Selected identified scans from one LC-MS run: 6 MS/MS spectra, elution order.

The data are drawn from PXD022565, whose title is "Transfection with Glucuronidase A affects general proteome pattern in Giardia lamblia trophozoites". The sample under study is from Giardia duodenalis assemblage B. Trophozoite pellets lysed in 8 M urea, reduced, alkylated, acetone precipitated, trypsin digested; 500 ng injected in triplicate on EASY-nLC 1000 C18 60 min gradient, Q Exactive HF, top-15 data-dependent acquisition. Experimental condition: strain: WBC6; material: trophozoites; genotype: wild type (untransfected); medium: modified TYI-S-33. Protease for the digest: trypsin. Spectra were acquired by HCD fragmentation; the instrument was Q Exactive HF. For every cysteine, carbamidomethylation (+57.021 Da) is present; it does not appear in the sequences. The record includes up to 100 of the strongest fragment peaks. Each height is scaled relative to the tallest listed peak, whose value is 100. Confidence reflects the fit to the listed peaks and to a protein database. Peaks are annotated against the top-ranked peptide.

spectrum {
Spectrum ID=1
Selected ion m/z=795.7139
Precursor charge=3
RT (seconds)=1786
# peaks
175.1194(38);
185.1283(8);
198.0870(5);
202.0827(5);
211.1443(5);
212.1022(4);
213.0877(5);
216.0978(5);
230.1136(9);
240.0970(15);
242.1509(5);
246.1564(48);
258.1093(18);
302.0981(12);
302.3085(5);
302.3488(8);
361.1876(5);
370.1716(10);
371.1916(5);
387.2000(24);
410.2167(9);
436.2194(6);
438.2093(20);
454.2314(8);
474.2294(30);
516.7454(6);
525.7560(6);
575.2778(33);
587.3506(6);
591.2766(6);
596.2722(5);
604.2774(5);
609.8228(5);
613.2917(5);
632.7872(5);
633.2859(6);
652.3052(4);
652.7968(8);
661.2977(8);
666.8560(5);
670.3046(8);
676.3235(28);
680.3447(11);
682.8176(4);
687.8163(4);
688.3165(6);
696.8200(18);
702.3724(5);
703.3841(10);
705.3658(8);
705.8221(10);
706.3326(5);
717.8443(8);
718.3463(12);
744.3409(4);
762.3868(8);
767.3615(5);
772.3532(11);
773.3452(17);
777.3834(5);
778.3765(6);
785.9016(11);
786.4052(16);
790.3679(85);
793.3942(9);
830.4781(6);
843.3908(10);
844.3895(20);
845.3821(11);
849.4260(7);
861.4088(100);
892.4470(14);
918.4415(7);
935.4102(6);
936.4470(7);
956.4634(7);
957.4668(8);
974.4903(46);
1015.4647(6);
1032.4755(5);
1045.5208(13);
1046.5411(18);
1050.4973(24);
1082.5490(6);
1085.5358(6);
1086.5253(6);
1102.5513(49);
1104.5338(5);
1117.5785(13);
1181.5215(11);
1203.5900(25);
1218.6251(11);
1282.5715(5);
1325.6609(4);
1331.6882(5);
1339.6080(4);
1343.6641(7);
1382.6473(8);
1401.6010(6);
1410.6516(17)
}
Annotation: 175.1194 [y1]; 387.2000 [y3]; 474.2294 [y4]; 575.2778 [y5]; 676.3235 [y6]; 790.3679 [y7]; 861.4088 [y8]; 974.4903 [y9]; 1045.5208 [y10]; 1102.5513 [y11]; 1203.5900 [y12]; 230.1136 [b3]; 438.2093 [b5]; 705.3658 [b8]; 762.3868 [b9]; 849.4260 [b10]; 936.4470 [b11]; 1050.4973 [b12]; 525.7560 [b12(2+)]; 1181.5215 [b13]; 591.2766 [b13(2+)]; 1282.5715 [b14]; 1339.6080 [b15]; 670.3046 [b15(2+)]; 1410.6516 [b16]; 705.8221 [b16(2+)]; 370.1716 [y3-NH3]; 772.3532 [y7-H2O]; 773.3452 [y7-NH3]; 843.3908 [y8-H2O]; 844.3895 [y8-NH3]; 956.4634 [y9-H2O]; 957.4668 [y9-NH3]; 1085.5358 [y11-NH3]; 1104.5338 [y23-H2O(2+)]; 212.1022 [b3-H2O]; 918.4415 [b11-H2O]; 1032.4755 [b12-H2O]; 516.7454 [b12-H2O(2+)]; 632.7872 [b14-H2O(2+)]; 633.2859 [b14-NH3(2+)]; 661.2977 [b15-H2O(2+)]; 696.8200 [b16-H2O(2+)]; 410.2167 [a5]; 1382.6473 [a16]; 185.1283 [int AL]; 198.0870 [int NT-H2O]; 202.0827 [int SN]; 213.0877 [int PD]; 216.0978 [int NT]; 242.1509 [int GAL]
Interpretation: GTAAHPGLGSSNMTGALANTTSPDR isolated at M+1
Reliability: confident, 99%
Other contenders: nothing close
PTMs: none | Elemental formula: C96H158N32O37S | Measured neutral mass: 2384.120 Da (M+1 peak)

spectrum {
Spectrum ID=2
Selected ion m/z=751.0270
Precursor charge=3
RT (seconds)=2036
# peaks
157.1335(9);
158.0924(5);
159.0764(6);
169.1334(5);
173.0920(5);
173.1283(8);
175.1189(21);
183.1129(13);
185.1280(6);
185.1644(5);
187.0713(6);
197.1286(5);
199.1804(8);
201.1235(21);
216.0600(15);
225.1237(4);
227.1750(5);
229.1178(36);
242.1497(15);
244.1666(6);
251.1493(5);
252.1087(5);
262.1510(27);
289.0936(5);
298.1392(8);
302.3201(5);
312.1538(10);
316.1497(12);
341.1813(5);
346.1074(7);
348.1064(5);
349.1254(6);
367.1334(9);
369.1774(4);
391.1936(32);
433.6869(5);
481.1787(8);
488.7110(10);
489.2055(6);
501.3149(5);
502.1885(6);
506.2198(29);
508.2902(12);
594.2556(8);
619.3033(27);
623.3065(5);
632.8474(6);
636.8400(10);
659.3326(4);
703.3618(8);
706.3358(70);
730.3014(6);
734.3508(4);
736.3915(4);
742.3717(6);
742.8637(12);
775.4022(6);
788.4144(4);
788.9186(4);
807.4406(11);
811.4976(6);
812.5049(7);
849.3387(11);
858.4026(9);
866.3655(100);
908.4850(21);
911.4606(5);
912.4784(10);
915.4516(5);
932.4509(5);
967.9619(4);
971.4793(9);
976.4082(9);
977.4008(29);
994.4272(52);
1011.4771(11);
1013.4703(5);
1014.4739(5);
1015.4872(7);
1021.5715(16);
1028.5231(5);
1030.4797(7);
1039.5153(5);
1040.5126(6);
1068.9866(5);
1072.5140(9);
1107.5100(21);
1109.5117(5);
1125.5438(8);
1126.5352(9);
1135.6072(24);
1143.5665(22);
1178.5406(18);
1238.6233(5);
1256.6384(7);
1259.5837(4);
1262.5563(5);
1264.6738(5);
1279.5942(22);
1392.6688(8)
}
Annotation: 175.1189 [y1]; 262.1510 [y2]; 391.1936 [y3]; 506.2198 [y4]; 619.3033 [y5]; 706.3358 [y6]; 866.3655 [y7]; 433.6869 [y7(2+)]; 994.4272 [y8]; 1107.5100 [y9]; 1178.5406 [y10]; 1279.5942 [y11]; 1392.6688 [y12]; 932.4509 [y16(2+)]; 967.9619 [y17(2+)]; 1011.4771 [y18(2+)]; 1068.9866 [y19(2+)]; 229.1178 [b2]; 316.1497 [b3]; 730.3014 [b7]; 971.4793 [b9]; 1143.5665 [b11]; 1256.6384 [b12]; 158.0924 [y1-NH3]; 849.3387 [y7-NH3]; 976.4082 [y8-H2O]; 977.4008 [y8-NH3]; 488.7110 [y8-H2O(2+)]; 489.2055 [y8-NH3(2+)]; 1262.5563 [y11-NH3]; 298.1392 [b3-H2O]; 369.1774 [b4-H2O]; 1125.5438 [b11-H2O]; 1126.5352 [b11-NH3]; 201.1235 [a2]; 157.1335 [int AL-CO]; 159.0764 [int SA]; 173.0920 [int TA]; 185.1280 [int AL]; 242.1497 [int LQ]; 289.0936 [int QC]
Interpretation: LDSANNDKITALQCSLDESR isolated at M+1
Reliability: confident, 99%
Other contenders: nothing close
PTMs: only the fixed ones | Elemental formula: C90H152N28O37S | Measured neutral mass: 2250.059 Da (M+1 peak)

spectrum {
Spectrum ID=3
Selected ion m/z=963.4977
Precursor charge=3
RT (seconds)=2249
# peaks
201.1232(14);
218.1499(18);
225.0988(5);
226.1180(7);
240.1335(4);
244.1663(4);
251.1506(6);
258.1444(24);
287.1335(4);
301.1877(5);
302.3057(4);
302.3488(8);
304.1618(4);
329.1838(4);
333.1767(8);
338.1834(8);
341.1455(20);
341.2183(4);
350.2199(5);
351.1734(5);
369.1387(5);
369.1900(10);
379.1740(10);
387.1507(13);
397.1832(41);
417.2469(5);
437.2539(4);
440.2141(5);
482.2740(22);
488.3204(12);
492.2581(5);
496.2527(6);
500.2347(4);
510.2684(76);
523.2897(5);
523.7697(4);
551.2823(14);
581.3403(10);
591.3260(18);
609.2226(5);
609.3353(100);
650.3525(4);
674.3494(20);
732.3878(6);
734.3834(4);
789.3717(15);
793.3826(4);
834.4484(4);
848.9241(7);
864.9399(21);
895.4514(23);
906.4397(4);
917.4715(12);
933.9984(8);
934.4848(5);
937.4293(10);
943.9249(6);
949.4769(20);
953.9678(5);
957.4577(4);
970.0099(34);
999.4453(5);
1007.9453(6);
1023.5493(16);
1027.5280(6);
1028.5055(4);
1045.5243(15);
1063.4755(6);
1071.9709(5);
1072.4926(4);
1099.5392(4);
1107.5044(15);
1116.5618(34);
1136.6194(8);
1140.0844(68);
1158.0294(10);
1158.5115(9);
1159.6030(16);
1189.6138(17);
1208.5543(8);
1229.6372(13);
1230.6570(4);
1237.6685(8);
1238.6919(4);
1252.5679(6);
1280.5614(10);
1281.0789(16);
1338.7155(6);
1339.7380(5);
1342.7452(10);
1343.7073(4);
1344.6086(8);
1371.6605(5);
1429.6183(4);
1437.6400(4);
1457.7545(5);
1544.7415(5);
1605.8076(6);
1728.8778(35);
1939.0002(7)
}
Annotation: 304.1618 [y2]; 417.2469 [y3]; 674.3494 [y5]; 789.3717 [y6]; 917.4715 [y7]; 1045.5243 [y8]; 1116.5618 [y9]; 1229.6372 [y10]; 1342.7452 [y11]; 1457.7545 [y12]; 1728.8778 [y15]; 864.9399 [y15(2+)]; 1939.0002 [y17]; 970.0099 [y17(2+)]; 1027.5280 [y18(2+)]; 1140.0844 [y20(2+)]; 1189.6138 [y21(2+)]; 397.1832 [b4]; 510.2684 [b5]; 609.3353 [b6]; 834.4484 [b8]; 949.4769 [b9]; 523.7697 [b10(2+)]; 1159.6030 [b11]; 1343.7073 [b13]; 287.1335 [y2-NH3]; 1099.5392 [y9-NH3]; 379.1740 [b4-H2O]; 492.2581 [b5-H2O]; 591.3260 [b6-H2O]; 1028.5055 [b10-H2O]; 369.1900 [a4]; 482.2740 [a5]; 581.3403 [a6]; 225.0988 [int SH]; 226.1180 [int PQ]; 251.1506 [int HI]; 338.1834 [int SHI]; 341.1455 [int PQD]; 350.2199 [int HIV]; 387.1507 [int PSSD]; 437.2539 [int SHIV]; 440.2141 [int VPQD]; 500.2347 [int QEIE]; 551.2823 [int PQDPL]
Interpretation: TASHIVPQDPLPSSDLIAQKDQEIER isolated at M+1
Reliability: confident, 99%
Other contenders: nothing close
PTMs: none | Elemental formula: C124H203N35O44 | Measured neutral mass: 2887.471 Da (M+1 peak)

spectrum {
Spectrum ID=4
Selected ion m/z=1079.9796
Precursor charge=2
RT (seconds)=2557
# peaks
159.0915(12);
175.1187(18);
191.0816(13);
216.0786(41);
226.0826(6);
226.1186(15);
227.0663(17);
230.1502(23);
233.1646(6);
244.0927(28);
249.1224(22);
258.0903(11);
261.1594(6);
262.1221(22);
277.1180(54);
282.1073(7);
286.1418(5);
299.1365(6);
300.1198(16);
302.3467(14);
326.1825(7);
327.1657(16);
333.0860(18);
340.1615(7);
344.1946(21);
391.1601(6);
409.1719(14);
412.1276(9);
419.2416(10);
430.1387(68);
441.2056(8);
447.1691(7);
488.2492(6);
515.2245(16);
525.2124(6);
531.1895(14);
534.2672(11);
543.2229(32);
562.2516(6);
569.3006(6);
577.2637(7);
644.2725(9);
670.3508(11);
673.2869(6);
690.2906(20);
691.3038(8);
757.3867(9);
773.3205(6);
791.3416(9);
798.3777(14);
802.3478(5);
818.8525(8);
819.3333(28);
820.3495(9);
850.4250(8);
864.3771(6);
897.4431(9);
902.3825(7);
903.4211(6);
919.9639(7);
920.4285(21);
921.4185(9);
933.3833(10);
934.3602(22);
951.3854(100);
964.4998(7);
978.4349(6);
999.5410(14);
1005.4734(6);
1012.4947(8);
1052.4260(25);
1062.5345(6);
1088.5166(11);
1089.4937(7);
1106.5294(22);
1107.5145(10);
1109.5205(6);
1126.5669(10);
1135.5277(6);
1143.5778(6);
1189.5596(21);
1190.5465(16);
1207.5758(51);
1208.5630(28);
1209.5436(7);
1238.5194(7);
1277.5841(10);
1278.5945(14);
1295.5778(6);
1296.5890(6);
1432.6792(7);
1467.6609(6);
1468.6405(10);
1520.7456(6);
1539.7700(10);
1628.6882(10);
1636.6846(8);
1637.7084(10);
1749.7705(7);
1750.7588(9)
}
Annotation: 409.1719 [y3]; 951.3854 [y8]; 1052.4260 [y9]; 1238.5194 [y10]; 230.1502 [b2]; 344.1946 [b3]; 569.3006 [b5]; 670.3508 [b6]; 757.3867 [b7]; 1106.5294 [b9]; 1207.5758 [b10]; 1636.6846 [b14]; 818.8525 [b14(2+)]; 1749.7705 [b15]; 244.0927 [y2-H2O]; 391.1601 [y3-H2O]; 933.3833 [y8-H2O]; 934.3602 [y8-NH3]; 326.1825 [b3-H2O]; 327.1657 [b3-NH3]; 903.4211 [b8-NH3]; 1088.5166 [b9-H2O]; 1089.4937 [b9-NH3]; 1189.5596 [b10-H2O]; 1190.5465 [b10-NH3]; 286.1418 [int GDI]; 333.0860 [int CGD]; 340.1615 [int NPQ]; 430.1387 [int PCGD]; 441.2056 [int NPQT]; 543.2229 [int PCGDI]; 577.2637 [int PQTSY]; 690.2906 [int PCGDIF]; 159.0915 [imm. W]
Interpretation: TKNPQTSYWTPCGDIFEN isolated at M+1
Reliability: confident, 99%
Other contenders: nothing close
PTMs: only the fixed ones | Elemental formula: C95H136N24O32S | Measured neutral mass: 2157.945 Da (M+1 peak)

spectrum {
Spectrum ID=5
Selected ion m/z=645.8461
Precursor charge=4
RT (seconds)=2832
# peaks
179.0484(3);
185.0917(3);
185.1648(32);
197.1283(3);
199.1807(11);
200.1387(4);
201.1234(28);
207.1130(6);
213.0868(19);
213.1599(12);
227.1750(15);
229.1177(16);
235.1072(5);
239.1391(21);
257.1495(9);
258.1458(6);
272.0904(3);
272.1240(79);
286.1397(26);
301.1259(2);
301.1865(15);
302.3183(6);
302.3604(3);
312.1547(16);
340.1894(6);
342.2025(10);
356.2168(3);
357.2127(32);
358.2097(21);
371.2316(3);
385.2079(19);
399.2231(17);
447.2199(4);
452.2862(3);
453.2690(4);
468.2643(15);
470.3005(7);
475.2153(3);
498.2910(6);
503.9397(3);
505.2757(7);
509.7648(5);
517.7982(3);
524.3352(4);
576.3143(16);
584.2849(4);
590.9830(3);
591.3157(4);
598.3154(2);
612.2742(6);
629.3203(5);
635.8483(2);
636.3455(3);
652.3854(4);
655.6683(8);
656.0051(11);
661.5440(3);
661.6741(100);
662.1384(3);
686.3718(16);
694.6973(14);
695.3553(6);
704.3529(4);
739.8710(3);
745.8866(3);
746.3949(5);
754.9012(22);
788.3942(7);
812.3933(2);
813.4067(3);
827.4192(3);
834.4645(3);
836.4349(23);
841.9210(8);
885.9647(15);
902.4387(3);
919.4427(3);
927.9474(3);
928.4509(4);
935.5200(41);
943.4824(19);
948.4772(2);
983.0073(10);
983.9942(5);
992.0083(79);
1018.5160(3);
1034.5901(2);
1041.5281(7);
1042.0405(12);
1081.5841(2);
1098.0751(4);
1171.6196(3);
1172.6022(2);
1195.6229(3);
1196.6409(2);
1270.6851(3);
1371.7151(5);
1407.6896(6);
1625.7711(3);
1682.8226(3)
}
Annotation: 301.1865 [y3]; 358.2097 [y4]; 505.2757 [y5]; 576.3143 [y6]; 788.3942 [y8]; 902.4387 [y9]; 1171.6196 [y11]; 1270.6851 [y12]; 635.8483 [y12(2+)]; 686.3718 [y13(2+)]; 754.9012 [y14(2+)]; 836.4349 [y15(2+)]; 885.9647 [y16(2+)]; 590.9830 [y16(3+)]; 943.4824 [y17(2+)]; 629.3203 [y17(3+)]; 992.0083 [y18(2+)]; 661.6741 [y18(3+)]; 694.6973 [y19(3+)]; 1098.0751 [y20(2+)]; 272.1240 [b3]; 385.2079 [b4]; 498.2910 [b5]; 746.3949 [y14-NH3(2+)]; 827.4192 [y15-H2O(2+)]; 983.0073 [y18-H2O(2+)]; 357.2127 [a4]; 470.3005 [a5]; 185.0917 [int PD-CO]; 185.1648 [int IV-CO]; 197.1283 [int VP]; 199.1807 [int II-CO]; 201.1234 [int TV]; 213.0868 [int PD]; 213.1599 [int IV]; 227.1750 [int II]; 229.1177 [int DI]; 286.1397 [int GDI]; 312.1547 [int VPD]; 342.2025 [int DII]; 399.2231 [int GDII]; 475.2153 [int PDVY]; 612.2742 [int PDVYH]; 591.3157 [y16(3+) isotope]; 636.3455 [y12(2+) isotope]
Interpretation: VGDIIVPDVYHTVLRNPDAFGPGK isolated at M+1
Reliability: confident, 99%
Other contenders: nothing close
PTMs: none | Elemental formula: C118H183N31O34 | Measured neutral mass: 2579.355 Da (M+1 peak)

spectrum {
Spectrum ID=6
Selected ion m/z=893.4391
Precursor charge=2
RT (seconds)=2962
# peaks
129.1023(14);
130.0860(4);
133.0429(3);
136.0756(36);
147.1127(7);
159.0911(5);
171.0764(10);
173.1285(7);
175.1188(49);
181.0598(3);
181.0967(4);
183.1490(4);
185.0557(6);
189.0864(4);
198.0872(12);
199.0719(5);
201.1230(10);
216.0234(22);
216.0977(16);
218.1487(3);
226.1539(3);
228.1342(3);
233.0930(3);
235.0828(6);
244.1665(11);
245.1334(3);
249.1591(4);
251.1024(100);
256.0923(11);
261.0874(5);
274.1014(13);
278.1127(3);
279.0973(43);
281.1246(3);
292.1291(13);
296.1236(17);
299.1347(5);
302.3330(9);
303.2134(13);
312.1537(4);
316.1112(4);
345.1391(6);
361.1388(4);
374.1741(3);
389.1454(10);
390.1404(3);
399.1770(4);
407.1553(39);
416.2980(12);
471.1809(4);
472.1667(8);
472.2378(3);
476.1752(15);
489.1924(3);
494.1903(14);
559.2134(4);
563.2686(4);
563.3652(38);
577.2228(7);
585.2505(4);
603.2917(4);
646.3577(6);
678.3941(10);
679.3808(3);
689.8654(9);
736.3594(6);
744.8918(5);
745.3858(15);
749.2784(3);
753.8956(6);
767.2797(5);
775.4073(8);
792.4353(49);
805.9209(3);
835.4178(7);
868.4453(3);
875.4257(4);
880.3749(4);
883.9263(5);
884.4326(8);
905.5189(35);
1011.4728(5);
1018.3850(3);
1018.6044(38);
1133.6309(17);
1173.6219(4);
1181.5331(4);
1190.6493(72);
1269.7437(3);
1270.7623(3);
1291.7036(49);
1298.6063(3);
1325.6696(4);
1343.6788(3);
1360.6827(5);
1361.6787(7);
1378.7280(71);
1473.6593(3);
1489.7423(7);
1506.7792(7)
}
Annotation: 175.1188 [y1]; 303.2134 [y2]; 416.2980 [y3]; 563.3652 [y4]; 678.3941 [y5]; 792.4353 [y6]; 905.5189 [y7]; 1018.6044 [y8]; 1133.6309 [y9]; 1190.6493 [y10]; 1291.7036 [y11]; 646.3577 [y11(2+)]; 1378.7280 [y12]; 689.8654 [y12(2+)]; 1506.7792 [y13]; 753.8956 [y13(2+)]; 279.0973 [b2]; 407.1553 [b3]; 494.1903 [b4]; 767.2797 [b7]; 880.3749 [b8]; 775.4073 [y6-NH3]; 1173.6219 [y10-NH3]; 744.8918 [y13-H2O(2+)]; 745.3858 [y13-NH3(2+)]; 261.0874 [b2-H2O]; 389.1454 [b3-H2O]; 476.1752 [b4-H2O]; 577.2228 [b5-H2O]; 749.2784 [b7-H2O]; 251.1024 [a2]; 884.4326 [parent-NH3(2+)]; 171.0764 [int ST-H2O]; 189.0864 [int ST]; 198.0872 [int QS-H2O]; 216.0977 [int QS]; 228.1342 [int IN]; 256.0923 [int TGD-H2O]; 274.1014 [int TGD]; 292.1291 [int YQ]; 136.0756 [imm. Y]
Interpretation: DYQSTGDLINDFLKR isolated at M+1
Reliability: fairly confident, 90%
Other contenders: nothing close
PTMs: none | Elemental formula: C78H121N21O27 | Measured neutral mass: 1784.864 Da (M+1 peak)